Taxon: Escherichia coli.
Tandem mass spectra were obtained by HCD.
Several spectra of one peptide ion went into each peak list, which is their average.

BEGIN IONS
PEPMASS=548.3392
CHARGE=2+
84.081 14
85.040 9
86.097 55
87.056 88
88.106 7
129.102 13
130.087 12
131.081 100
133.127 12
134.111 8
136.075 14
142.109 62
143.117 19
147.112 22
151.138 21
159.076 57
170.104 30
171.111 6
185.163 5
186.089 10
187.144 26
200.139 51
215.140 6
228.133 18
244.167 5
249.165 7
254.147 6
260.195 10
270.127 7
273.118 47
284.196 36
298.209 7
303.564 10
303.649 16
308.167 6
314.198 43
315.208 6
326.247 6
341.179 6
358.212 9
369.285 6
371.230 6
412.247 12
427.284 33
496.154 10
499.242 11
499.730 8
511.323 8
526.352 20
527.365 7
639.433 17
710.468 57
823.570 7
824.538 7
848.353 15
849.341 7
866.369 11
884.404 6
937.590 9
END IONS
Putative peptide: SANIALVLYK(+4) - 99%
Modified residues: a SILAC label on K10; Molecular formula: C51H82[2H]4N12O14; Calculated monoisotopic mass: 1094.6638 Da
Matched peaks: 151.138 [y1], 314.198 [y2], 427.284 [y3], 526.352 [y4], 639.433 [y5], 710.468 [y6], 823.570 [y7], 937.590 [y8], 159.076 [b2], 273.118 [b3], 133.127 [y1-H2O], 134.111 [y1-NH3], 131.081 [a2], 186.089 [internal AN], 200.139 [internal NI-CO], 228.133 [internal NI], 284.196 [internal ALV], 298.209 [internal IAL], 326.247 [internal LVL], 412.247 [internal NIAL], 86.097 [Imm-L/I], 87.056 [Imm-N], 136.075 [Imm-Y], 315.208 [y2 13C], 527.365 [y4 13C]